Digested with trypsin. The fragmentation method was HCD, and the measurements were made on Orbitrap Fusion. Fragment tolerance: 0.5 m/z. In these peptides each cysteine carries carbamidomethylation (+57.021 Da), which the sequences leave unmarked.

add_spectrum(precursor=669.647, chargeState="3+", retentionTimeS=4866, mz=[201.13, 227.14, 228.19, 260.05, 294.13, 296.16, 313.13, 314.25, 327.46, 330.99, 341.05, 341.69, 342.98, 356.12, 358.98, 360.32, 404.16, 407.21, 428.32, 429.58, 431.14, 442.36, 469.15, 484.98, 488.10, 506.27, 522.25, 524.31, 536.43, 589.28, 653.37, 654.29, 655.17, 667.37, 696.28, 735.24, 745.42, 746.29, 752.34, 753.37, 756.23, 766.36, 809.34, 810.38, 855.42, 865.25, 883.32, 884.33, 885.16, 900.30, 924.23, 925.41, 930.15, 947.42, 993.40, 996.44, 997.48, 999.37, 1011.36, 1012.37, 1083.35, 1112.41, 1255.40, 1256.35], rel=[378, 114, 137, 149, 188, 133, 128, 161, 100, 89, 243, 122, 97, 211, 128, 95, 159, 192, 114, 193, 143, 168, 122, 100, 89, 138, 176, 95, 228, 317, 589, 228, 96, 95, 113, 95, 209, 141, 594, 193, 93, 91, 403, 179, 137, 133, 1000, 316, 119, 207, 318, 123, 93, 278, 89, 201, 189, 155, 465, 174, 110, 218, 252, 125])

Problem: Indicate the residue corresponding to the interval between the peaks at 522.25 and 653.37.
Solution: With a residue mass of 131.04, methionine (M) matches the gap of 131.12.

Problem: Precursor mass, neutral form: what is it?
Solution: Taking the proton mass 1.00728 off the m/z and then multiplying by 3 gives 2005.919 Da.

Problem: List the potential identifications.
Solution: DLGIHSEMISDGVMDLM(+15.99)K
Reliability: very likely, 95%
Other possibilities: none close

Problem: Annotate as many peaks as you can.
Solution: 201.13 is a2 | 294.13 is y2 | 407.21 is y3 | 442.36 is b8^2 | 506.27 is y9^2 | 522.25 is y4 | 653.37 is y5 | 654.29 is y5 M+1 | 752.34 is y6 or b7 | 809.34 is y7 | 810.38 is y7 M+1 | 883.32 is b8 | 884.33 is b8 M+1 | 924.23 is y8 | 925.41 is y8 M+1 | 993.40 is y9-18 | 996.44 is b9 | 1011.36 is y9 | 1012.37 is y9 M+1 | 1255.40 is y11 or b12